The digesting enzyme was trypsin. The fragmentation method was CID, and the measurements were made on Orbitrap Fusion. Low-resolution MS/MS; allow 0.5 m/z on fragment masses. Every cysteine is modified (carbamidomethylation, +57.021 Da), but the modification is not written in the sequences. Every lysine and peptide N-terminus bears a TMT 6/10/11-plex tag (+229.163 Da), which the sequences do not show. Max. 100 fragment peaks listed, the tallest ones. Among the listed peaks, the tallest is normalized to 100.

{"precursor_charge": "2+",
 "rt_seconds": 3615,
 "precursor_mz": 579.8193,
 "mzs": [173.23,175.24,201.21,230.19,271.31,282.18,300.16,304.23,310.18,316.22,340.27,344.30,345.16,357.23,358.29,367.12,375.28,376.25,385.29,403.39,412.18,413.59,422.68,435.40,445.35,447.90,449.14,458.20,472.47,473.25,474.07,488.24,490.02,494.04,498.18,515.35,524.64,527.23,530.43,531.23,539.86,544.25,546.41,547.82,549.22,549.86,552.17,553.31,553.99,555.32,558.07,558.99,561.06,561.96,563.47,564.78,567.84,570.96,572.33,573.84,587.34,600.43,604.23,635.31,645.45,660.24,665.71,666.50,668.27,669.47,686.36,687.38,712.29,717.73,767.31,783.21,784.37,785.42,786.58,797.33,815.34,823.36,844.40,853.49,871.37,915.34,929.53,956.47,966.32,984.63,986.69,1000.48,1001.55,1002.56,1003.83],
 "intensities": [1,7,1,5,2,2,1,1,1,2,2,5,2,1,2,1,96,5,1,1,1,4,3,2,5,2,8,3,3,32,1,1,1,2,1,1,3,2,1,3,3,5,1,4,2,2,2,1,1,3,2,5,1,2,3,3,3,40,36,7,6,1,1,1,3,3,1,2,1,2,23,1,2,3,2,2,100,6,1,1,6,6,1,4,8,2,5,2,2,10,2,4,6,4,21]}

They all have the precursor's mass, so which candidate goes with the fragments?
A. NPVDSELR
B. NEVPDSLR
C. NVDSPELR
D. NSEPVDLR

B
The matched b and y ions number 7 for A, 13 for B, 8 for C and 7 for D.

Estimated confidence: very strong
Matched peaks: 175.24: y1, 344.30: b1, 358.29: y3-17, 375.28: y3, 376.25: y3 13C, 445.35: a2, 473.25: b2, 474.07: b2 13C, 544.25: a3, 555.32: b3-17, 570.96: p-18(2+), 572.33: b3, 587.34: y5, 686.36: y6, 687.38: y6 13C, 767.31: b5-17, 784.37: b5, 785.42: b5 13C, 815.34: y7, 853.49: b6-18, 871.37: b6, 984.63: b7